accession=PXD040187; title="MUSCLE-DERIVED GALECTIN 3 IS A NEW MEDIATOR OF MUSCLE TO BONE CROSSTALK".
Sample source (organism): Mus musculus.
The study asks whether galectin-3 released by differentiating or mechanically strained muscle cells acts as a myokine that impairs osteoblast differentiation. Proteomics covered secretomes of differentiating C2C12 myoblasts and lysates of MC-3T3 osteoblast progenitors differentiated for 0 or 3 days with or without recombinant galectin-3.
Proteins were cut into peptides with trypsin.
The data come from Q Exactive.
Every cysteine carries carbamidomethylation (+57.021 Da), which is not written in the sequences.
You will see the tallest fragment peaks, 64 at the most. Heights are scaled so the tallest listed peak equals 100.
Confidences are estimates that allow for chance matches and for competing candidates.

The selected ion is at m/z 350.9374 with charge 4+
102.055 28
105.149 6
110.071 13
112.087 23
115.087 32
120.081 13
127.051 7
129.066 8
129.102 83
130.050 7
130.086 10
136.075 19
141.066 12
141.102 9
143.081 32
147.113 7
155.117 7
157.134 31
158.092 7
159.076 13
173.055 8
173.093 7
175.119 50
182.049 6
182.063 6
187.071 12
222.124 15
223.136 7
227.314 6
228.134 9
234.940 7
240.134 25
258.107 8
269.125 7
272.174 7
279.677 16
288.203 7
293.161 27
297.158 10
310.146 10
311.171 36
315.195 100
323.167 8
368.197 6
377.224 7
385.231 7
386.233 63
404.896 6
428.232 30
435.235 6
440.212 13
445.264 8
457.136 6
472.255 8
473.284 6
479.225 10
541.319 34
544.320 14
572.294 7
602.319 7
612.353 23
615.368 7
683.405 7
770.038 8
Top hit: EKAEGDAAALNRR
Chance of being right: 99%
PTMs: none | Chemical formula: C56H97N21O21 | Calculated monoisotopic mass: 1399.7168 Da | Precursor error: +2.6 ppm | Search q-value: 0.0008 | Source protein: Tropomyosin alpha-4 chain (Tpm4, Q6IRU2) | Protein positions: 43-55 | Taxon: Mus musculus | Order taken from the database: E1-K2, A3-E4, G5-D6, N11-R12
Matched peaks: y1 (175.119), y3 (445.264), y3²⁺ (223.136), y4²⁺ (279.677), y5²⁺ (315.195), y7²⁺ (386.233), y9²⁺ (472.255), y11²⁺ (572.294), y1-NH3 (158.092), y3-NH3 (428.232), y4-NH3 (541.319), y5-NH3 (612.353), y8-NH3²⁺ (435.235), b2-H2O (240.134), b3-H2O (311.171), b4-H2O (440.212), a1 (102.055), internal-AA-CO (115.087), internal-AA (143.081), internal-EG-CO (159.076), internal-GD (173.055), internal-EG (187.071), internal-LN (228.134), internal-AEG (258.107), imm(R-NH3) (112.087)